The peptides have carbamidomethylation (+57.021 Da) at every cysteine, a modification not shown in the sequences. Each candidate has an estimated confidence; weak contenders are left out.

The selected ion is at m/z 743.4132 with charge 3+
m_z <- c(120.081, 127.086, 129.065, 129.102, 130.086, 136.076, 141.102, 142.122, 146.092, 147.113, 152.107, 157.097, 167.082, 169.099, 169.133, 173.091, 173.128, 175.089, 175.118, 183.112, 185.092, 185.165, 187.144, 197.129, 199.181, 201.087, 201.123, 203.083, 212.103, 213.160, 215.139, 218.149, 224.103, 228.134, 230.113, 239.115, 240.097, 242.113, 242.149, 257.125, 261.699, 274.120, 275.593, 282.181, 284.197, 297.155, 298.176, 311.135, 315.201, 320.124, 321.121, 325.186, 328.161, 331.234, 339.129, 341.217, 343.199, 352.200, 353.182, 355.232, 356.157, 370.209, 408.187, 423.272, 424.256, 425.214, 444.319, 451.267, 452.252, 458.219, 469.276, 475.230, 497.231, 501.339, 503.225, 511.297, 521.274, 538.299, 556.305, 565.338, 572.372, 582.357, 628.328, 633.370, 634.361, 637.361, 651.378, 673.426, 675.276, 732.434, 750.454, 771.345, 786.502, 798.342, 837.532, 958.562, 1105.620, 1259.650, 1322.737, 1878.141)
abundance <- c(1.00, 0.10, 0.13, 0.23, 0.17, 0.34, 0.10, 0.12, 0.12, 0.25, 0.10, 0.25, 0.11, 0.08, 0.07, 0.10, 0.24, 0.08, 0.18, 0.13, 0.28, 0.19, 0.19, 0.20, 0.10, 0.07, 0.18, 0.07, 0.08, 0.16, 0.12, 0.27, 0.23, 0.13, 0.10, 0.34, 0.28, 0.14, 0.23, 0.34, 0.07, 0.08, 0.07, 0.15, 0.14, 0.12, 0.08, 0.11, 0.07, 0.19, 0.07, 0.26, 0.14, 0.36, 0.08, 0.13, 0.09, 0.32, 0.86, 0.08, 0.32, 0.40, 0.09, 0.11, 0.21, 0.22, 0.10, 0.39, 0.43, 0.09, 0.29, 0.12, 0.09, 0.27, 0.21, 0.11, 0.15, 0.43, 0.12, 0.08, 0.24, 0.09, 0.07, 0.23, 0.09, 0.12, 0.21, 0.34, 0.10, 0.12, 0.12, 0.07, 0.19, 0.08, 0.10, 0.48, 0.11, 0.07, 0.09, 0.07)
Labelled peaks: imm F 120.081 | b3-NH3 353.182 | y10 958.562 | b4-NH3 452.252 | b3 370.209 | y9^2+ 451.267 | y3 331.234 | y7 673.426 | b2-H2O 239.115 | b2 257.125 | b3-H2O 352.200 | internal PSGN 356.157 | b4 469.276 | internal PS 185.092 | b2-NH3 240.097 | y2 218.149 | y5 501.339 | internal PS-CO 157.097 | y1 147.113 | y6 572.372 | y1-H2O 129.102 | internal QL 242.149 | internal PSG-H2O 224.103 | internal PSGNF 503.225 | b6-H2O 651.378 | internal VP 197.129 | internal FGD 320.124 | internal LT-CO 187.144 | y8 786.502 | internal LV-CO 185.165 | y2-NH3 201.123 | y1-NH3 130.086 | internal LV 213.160 | internal PSG 242.113 | internal GLL 284.197 | internal AG 129.065 | internal QLV 341.217 | b7-H2O 750.454 | internal LT 215.139 | y11 1105.620 | internal PS-H2O 167.082 | internal TAG 230.113 | y4 444.319 | internal TA 173.091 | internal LTAG 343.199 | b5 582.357 | b5-NH3 565.338 | internal TAG-H2O 212.103 | internal AGLL 355.232 | internal VP-CO 169.133 | y13-NH3 1259.650
Suggested sequence: QQLVISVPSGNFGDLTAGLLAK (near certain)
Mods: none | Chemical formula: C100H166N26O31 | Precursor error: -1.6 ppm | Explained intensity: 66% | Source protein: Threonine synthase (thrC, B4F2U9) | Position in protein: 239-260 | Organism: Proteus mirabilis

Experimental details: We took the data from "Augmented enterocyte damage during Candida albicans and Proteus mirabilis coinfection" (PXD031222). Organisms in this study: Candida albicans and Proteus mirabilis HI4320. Recorded for this sample: strain: HI4320; medium: KBM cell culture medium; treatment: none (unconditioned medium); time: 5 h. Protein cleavage by trypsin. Instrument used: Q Exactive HF.